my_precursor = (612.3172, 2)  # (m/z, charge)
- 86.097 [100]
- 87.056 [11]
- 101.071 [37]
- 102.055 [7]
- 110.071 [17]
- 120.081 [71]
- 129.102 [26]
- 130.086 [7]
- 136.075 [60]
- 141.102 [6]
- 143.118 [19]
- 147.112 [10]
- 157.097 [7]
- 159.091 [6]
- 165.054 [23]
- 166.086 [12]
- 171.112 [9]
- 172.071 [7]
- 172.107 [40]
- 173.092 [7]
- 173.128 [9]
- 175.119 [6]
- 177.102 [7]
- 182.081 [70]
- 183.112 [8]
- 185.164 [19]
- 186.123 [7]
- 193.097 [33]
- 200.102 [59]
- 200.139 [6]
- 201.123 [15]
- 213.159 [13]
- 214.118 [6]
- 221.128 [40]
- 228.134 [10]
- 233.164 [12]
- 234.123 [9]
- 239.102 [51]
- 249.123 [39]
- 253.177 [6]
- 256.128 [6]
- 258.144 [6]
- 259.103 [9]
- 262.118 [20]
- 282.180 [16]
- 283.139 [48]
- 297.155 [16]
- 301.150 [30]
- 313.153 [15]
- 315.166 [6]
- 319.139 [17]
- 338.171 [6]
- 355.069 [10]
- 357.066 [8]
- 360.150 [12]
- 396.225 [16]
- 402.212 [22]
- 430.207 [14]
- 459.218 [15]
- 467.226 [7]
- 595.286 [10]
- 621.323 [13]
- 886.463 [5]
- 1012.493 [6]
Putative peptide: ISVAGVTSGNVGY
Confidence in the match: medium
Ion assignments:
- 86.097 [100] immonium L/I
- 87.056 [11] immonium N
- 101.071 [37] unknown
- 102.055 [7] unknown
- 110.071 [17] unknown
- 120.081 [71] unknown
- 129.102 [26] unknown
- 130.086 [7] unknown
- 136.075 [60] immonium Y
- 141.102 [6] unknown
- 143.118 [19] unknown
- 147.112 [10] unknown
- 157.097 [7] unknown
- 159.091 [6] unknown
- 165.054 [23] unknown
- 166.086 [12] unknown
- 171.112 [9] unknown
- 172.071 [7] unknown
- 172.107 [40] unknown
- 173.092 [7] unknown
- 173.128 [9] a2+
- 175.119 [6] unknown
- 177.102 [7] unknown
- 182.081 [70] y1+
- 183.112 [8] b2-H2O+
- 185.164 [19] unknown
- 186.123 [7] unknown
- 193.097 [33] unknown
- 200.102 [59] unknown
- 200.139 [6] unknown
- 201.123 [15] b2+
- 213.159 [13] unknown
- 214.118 [6] unknown
- 221.128 [40] unknown
- 228.134 [10] internal VAG
- 233.164 [12] unknown
- 234.123 [9] unknown
- 239.102 [51] y2+
- 249.123 [39] unknown
- 253.177 [6] unknown
- 256.128 [6] unknown
- 258.144 [6] internal SVA
- 259.103 [9] internal SGN
- 262.118 [20] unknown
- 282.180 [16] b3-H2O+
- 283.139 [48] unknown
- 297.155 [16] unknown
- 301.150 [30] unknown
- 313.153 [15] unknown
- 315.166 [6] internal SVAG
- 319.139 [17] unknown
- 338.171 [6] y3+
- 355.069 [10] unknown
- 357.066 [8] unknown
- 360.150 [12] internal TSGN
- 396.225 [16] unknown
- 402.212 [22] unknown
- 430.207 [14] unknown
- 459.218 [15] unknown
- 467.226 [7] unknown
- 595.286 [10] unknown
- 621.323 [13] unknown
- 886.463 [5] b10+
- 1012.493 [6] unknown

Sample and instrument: The sample: material: liver. The enzyme used for digestion was trypsin. The fragments were produced by HCD.